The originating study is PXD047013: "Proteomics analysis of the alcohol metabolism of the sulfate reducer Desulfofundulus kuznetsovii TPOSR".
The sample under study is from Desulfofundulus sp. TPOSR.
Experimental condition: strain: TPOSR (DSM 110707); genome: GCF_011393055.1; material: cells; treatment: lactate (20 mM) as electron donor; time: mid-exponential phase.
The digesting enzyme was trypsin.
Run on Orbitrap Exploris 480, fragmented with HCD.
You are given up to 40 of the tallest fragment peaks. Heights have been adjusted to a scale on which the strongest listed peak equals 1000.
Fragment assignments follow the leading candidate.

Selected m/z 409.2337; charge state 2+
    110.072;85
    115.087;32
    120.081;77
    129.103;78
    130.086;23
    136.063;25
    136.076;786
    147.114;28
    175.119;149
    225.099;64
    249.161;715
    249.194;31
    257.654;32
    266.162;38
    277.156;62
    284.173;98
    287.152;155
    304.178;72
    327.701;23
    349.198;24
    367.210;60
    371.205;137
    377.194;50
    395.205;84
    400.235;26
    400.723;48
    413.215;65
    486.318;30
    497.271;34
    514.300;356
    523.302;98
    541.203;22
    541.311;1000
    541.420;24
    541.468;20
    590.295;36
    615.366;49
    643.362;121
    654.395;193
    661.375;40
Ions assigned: y1 +K = 147.114 | y2 +H = 284.173 | y3 +S = 371.205 | y5 +GI = 541.311 | y6 +I = 654.395 | y6++ = 327.701 | b2 +YI = 277.156 | y1-H2O = 129.103 | y1-NH3 = 130.086 | y2-H2O = 266.162 | y5-H2O = 523.302 | a2 = 249.161 | prec-NH3++ = 400.723 | SH internal = 225.099 | GISH internal = 395.205 | Imm-H = 110.072 | Imm-Y = 136.076
Candidates: {"YIGISHK": "99%"}
Formula: C38H60N10O10; Precursor mass error: +4.2 ppm; Explained intensity: 70%; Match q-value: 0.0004; Observed mass: 816.453 Da